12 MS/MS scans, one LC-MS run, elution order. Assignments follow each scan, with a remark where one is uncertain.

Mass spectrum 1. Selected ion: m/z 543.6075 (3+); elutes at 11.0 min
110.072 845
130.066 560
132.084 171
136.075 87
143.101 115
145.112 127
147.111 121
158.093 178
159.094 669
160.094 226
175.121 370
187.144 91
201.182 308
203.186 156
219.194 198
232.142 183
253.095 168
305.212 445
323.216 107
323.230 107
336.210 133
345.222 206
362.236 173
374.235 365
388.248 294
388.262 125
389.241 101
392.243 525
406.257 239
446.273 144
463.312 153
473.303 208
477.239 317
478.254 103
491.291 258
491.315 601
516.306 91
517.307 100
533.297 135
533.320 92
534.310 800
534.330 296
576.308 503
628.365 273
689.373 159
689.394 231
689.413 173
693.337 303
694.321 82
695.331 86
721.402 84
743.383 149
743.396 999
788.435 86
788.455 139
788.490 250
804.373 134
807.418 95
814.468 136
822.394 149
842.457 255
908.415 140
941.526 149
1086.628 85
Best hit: [+304.2054]-TQWSQC[+57.0215]STIGR via the M+1 peak - near certain, 99%
Molecular formula: C61[13C]7H110N21[15N]O22S | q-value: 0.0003
Peaks accounted for: 175.121: y1, 232.142: y2, 345.222: y3, 446.273: y4, 533.297: y5, 693.337: y6, 908.415: y8, 406.257: b1, 534.310: b2, 807.418: b4, 158.093: y1-NH3, 804.373: y7-NH3, 516.306: b2-H2O, 159.094: imm. W, 305.212: cleaved tag, 517.307: b2-H2O isotope

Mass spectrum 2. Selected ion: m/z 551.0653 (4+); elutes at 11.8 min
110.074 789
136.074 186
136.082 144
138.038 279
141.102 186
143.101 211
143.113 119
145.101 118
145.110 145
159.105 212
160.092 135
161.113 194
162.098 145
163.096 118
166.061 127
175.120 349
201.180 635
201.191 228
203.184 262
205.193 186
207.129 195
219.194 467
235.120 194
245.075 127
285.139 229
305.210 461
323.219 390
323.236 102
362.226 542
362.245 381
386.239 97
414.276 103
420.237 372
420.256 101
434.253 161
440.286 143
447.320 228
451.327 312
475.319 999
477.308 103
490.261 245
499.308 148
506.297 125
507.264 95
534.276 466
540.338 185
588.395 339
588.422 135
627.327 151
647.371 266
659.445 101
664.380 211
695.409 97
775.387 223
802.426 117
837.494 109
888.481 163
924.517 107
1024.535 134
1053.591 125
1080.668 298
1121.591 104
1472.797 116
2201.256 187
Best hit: [+304.2054]-DNLK[+304.2054]PHLFHEVSR via the M+1 peak - near certain, 99%
Molecular formula: C85[13C]14H158N28[15N]2O26 | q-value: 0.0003
Peaks accounted for: 175.120: y1, 490.261: y4, 627.327: y5, 1024.535: y8, 1121.591: y9, 420.237: b1, 534.276: b2, 647.371: b3, 540.338: b4^2, 506.297: a2, 110.074: imm. H

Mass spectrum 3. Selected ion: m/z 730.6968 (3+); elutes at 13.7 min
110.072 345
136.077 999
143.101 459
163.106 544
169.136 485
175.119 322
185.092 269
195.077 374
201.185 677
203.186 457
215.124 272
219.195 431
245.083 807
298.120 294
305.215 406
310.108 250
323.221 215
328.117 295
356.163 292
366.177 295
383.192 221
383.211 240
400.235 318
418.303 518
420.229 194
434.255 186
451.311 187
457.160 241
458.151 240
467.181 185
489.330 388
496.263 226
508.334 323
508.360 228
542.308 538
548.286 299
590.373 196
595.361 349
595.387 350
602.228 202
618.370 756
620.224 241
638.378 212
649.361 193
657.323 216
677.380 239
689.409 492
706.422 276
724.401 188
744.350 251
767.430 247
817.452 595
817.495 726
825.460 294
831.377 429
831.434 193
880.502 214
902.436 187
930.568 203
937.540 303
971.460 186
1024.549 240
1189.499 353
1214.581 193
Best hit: [+304.2054]-IAEAQIAGDN[+0.9840]ASSDAAPQR - very likely, 90%
Molecular formula: C83[13C]7H148N27[15N]O35 | Precursor mass error: -8.3 ppm | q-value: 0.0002
Peaks accounted for: 175.119: y1, 400.235: y3, 542.308: y5, 657.323: y6, 744.350: y7, 902.436: y9, 1189.499: y12, 418.303: b1, 489.330: b2, 618.370: b3, 689.409: b4, 930.568: b6, 383.211: y3-NH3, 590.373: a3

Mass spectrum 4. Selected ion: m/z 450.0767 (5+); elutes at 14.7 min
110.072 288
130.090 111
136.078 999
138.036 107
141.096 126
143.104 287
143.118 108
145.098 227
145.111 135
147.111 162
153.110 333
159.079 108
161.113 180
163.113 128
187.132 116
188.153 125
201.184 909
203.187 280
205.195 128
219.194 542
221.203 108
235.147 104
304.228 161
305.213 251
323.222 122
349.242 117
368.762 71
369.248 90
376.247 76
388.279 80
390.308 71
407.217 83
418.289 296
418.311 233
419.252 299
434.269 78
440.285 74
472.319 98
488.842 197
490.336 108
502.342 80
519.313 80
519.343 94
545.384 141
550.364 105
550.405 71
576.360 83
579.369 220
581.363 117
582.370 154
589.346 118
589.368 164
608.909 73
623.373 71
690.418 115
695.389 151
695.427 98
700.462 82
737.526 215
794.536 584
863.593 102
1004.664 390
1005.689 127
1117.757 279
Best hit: [+304.2054]-K[+304.2054]GPLIVYGTEGAK[+304.2054] via the M+1 peak - very likely, 95%
Molecular formula: C82[13C]21H173N24[15N]3O27 | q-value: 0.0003
Peaks accounted for: 579.369: y3, 737.526: b1, 794.536: b2, 1004.664: b4, 1117.757: b5, 608.909: b6^2, 690.418: y4-H2O, 863.593: a3, 136.078: imm. Y, 305.213: cleaved tag

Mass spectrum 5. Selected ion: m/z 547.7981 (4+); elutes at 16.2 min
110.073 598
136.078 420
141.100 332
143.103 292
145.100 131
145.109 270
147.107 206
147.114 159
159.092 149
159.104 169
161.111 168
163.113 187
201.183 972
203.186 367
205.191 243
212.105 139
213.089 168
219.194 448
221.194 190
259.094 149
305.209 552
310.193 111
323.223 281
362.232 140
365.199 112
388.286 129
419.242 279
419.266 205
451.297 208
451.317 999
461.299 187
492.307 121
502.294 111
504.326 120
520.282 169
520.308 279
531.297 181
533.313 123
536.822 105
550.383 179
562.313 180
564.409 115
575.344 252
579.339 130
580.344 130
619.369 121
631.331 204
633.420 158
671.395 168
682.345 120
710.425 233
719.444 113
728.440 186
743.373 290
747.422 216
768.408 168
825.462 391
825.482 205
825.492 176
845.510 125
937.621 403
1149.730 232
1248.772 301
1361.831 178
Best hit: [+304.2054]-NTVQLGC[+57.0215]SQAIC[+57.0215]VK[+304.2054] via the M+2 peak - very likely, 90%
Molecular formula: C78[13C]14H160N26[15N]2O28S2 | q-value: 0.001
Peaks accounted for: 451.317: y1, 550.383: y2, 710.425: y3, 520.308: b2, 619.369: b3, 747.422: b4, 502.294: b2-H2O, 492.307: a2, 305.209: cleaved tag

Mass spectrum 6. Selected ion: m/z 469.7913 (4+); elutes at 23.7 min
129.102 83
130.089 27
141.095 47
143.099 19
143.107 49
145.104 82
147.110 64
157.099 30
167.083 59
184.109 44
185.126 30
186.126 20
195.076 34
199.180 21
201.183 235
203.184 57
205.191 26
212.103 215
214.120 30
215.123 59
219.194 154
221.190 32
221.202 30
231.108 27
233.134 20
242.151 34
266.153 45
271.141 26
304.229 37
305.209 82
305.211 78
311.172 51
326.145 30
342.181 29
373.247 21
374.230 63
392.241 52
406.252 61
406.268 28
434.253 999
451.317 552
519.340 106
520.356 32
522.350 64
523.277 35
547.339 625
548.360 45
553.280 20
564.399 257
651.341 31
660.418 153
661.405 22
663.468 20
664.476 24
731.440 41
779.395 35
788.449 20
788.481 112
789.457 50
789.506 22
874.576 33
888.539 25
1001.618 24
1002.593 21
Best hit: [+304.2054]-EIIAGVNPNVIK[+304.2054] via the M+1 peak - very likely, 95%
Molecular formula: C71[13C]14H147N21[15N]2O23 | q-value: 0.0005
Peaks accounted for: 451.317: y1, 564.399: y2, 663.468: y3, 874.576: y5, 434.253: b1, 547.339: b2, 660.418: b3, 788.481: b5, 519.340: a2, 184.109: int NP-CO, 185.126: int IA, 212.103: int NP, 214.120: int VN, 242.151: int IAG, 271.141: int GVN, 311.172: int VNP, 326.145: int NPN, 305.211: cleaved tag, 664.476: y3 isotope

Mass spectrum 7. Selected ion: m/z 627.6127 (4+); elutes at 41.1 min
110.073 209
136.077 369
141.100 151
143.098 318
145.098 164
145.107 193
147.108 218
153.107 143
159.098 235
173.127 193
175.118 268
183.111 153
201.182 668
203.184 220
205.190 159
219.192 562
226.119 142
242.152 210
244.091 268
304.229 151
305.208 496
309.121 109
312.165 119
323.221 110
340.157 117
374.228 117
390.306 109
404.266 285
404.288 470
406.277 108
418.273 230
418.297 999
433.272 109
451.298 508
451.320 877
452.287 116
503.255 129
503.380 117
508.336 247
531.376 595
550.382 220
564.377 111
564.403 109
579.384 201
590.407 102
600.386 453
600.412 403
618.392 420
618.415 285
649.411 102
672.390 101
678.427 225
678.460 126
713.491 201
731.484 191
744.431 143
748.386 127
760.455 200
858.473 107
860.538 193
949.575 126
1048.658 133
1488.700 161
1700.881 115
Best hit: [+304.2054]-LISIEN[+0.9840]GADGALVGTLQVK[+304.2054] - toss-up, 50%; else [+304.2054]-LISIENGADGALVGTLQVK[+304.2054] via the M+1 peak - long shot, 35%
A deamidated peptide is hard to tell from a heavier isotope of the unmodified one.
Peaks accounted for (top candidate): 451.320: y1, 550.382: y2, 1048.658: y7, 418.297: b1, 531.376: b2, 618.415: b3, 731.484: b4, 860.538: b5, 600.412: b3-H2O, 713.491: b4-H2O, 390.306: a1, 503.380: a2, 590.407: a3, 244.091: int N[+0.9840]GA

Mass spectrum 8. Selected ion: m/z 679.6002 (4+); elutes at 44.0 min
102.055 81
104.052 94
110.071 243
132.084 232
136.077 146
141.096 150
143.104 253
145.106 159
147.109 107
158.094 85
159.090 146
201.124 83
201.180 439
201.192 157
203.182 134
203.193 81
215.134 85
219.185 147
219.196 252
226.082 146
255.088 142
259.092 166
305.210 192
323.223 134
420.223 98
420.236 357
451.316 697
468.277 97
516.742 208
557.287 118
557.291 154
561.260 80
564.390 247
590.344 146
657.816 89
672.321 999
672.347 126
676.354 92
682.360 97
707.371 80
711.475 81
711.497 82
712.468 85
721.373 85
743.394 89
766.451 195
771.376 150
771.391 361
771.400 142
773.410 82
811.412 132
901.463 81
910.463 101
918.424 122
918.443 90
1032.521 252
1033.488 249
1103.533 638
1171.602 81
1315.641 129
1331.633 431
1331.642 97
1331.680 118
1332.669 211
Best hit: [+304.2054]-DHDVFNALDVMQNEAFLK[+304.2054] via the M+1 peak - very likely, 90%; else [+304.2054]-DHDVFNALDVMQN[+0.9840]EAFLK[+304.2054] - long shot, 5%
A deamidated peptide is hard to tell from a heavier isotope of the unmodified one.
Molecular formula: C107[13C]14H188N30[15N]2O36S | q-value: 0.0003
Peaks accounted for (top candidate): 451.316: y1, 564.390: y2, 711.475: y3, 420.236: b1, 557.291: b2, 672.321: b3, 771.391: b4, 1103.533: b7, 1331.642: b9, 657.816: b9-NH3^2, 743.394: a4, 102.055: imm. E, 104.052: imm. M, 110.071: imm. H, 305.210: cleaved tag

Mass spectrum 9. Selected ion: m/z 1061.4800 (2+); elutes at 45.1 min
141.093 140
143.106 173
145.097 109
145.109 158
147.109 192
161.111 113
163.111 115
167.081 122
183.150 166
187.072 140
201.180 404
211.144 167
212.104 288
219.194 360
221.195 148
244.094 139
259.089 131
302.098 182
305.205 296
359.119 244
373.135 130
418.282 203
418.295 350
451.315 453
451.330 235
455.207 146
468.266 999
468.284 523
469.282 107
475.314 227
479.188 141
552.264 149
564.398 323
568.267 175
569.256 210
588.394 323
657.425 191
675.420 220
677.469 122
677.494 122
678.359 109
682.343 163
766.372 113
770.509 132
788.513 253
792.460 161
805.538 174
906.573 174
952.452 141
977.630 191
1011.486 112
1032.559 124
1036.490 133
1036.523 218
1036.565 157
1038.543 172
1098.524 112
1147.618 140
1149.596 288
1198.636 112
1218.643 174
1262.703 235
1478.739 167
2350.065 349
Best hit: [+304.2054]-LGLSIDEDAGDADADM[+15.9949]PP - toss-up, 60%
Peaks accounted for: 418.295: b1, 475.314: b2, 588.394: b3, 788.513: b5, 1147.618: b8, 1218.643: b9, 657.425: b4-H2O, 770.509: b5-H2O

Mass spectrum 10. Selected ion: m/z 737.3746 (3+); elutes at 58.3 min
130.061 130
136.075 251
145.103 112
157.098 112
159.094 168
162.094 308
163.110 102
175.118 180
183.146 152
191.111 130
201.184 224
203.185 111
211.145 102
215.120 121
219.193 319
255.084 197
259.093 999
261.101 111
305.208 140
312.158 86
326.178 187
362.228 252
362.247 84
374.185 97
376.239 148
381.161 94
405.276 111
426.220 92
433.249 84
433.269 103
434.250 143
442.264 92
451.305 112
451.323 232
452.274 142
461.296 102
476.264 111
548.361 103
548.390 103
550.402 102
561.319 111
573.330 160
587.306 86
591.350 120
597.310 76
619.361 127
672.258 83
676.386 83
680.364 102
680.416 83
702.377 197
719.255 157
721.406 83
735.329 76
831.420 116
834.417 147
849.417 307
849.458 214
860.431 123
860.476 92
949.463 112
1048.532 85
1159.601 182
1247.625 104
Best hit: [+304.2054]-GAWTELSPLDVMQMLGR via the M+2 peak - near certain, 98%
Molecular formula: C90[13C]7H158N25[15N]O28S2 | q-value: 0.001
Peaks accounted for: 175.118: y1, 476.264: y4, 834.417: y7, 949.463: y8, 1159.601: y10, 680.364: y12^2, 362.228: b1, 433.269: b2, 619.361: b3, 849.458: b5, 587.306: y5-NH3, 702.377: b4-H2O, 831.420: b5-H2O, 405.276: a2, 591.350: a3, 159.094: imm. W

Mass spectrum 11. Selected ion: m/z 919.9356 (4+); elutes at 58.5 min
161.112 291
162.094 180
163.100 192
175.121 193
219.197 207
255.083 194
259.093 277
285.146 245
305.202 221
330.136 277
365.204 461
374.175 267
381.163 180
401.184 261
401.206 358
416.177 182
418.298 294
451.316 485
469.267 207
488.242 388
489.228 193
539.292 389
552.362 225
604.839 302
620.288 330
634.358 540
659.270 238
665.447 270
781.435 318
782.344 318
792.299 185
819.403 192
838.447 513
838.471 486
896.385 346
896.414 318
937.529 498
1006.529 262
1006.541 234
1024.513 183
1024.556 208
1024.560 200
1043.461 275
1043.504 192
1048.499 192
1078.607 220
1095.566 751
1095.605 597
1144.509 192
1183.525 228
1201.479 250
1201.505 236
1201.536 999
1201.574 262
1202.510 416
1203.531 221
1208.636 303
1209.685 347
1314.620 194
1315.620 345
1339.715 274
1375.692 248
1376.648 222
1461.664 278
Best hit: [+304.2054]-ITDFGVSAIMESTSGQANTFIGTFNYMSPER via the M+1 peak - very likely, 85%; else [+304.2054]-ITDFGVSAIMESTSGQAN[+0.9840]TFIGTFNYMSPER - long shot, 10%
A deamidated peptide is hard to tell from a heavier isotope of the unmodified one.
Molecular formula: C154[13C]7H247N40[15N]O53S2 | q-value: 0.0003
Peaks accounted for (top candidate): 175.121: y1, 488.242: y4, 782.344: y6, 896.385: y7, 1043.461: y8, 1144.509: y9, 1201.536: y10, 1314.620: y11, 1461.664: y12, 418.298: b1, 781.435: b4, 838.471: b5, 937.529: b6, 1024.560: b7, 1095.605: b8, 1339.715: b10, 1183.525: y10-H2O, 1006.541: b7-H2O, 374.175: int IME, 1315.620: y11 isotope

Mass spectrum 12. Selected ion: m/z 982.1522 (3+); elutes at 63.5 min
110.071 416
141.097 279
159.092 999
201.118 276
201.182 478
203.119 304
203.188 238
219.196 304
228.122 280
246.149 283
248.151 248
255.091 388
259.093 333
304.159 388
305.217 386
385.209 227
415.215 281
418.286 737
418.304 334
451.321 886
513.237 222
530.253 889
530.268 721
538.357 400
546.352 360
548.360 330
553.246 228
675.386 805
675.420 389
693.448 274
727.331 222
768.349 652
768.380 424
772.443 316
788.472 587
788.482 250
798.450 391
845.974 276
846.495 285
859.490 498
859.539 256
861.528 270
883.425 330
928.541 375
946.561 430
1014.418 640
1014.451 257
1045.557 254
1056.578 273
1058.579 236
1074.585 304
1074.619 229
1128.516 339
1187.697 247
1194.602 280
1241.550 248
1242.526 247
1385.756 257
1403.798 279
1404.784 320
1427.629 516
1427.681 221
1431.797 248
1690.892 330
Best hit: [+304.2054]-LQELASQLTDLWNLMDTHPEER via the M+1 peak - near certain, 99%
Molecular formula: C121[13C]7H203N34[15N]O42S | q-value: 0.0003
Peaks accounted for: 304.159: y2, 530.253: y4, 768.349: y6, 1014.418: y8, 1241.550: y10, 1427.629: y11, 418.304: b1, 546.352: b2, 675.386: b3, 788.482: b4, 946.561: b6, 1074.619: b7, 1187.697: b8, 513.237: y4-NH3, 928.541: b6-H2O, 1056.578: b7-H2O, 1385.756: b10-H2O, 110.071: imm. H, 159.092: imm. W

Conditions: This one is from Arachis hypogaea. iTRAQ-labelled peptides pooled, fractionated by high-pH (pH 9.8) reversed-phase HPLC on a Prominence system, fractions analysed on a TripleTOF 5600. Proteins were cut into peptides with trypsin. The mass spectrometer was TripleTOF 5600.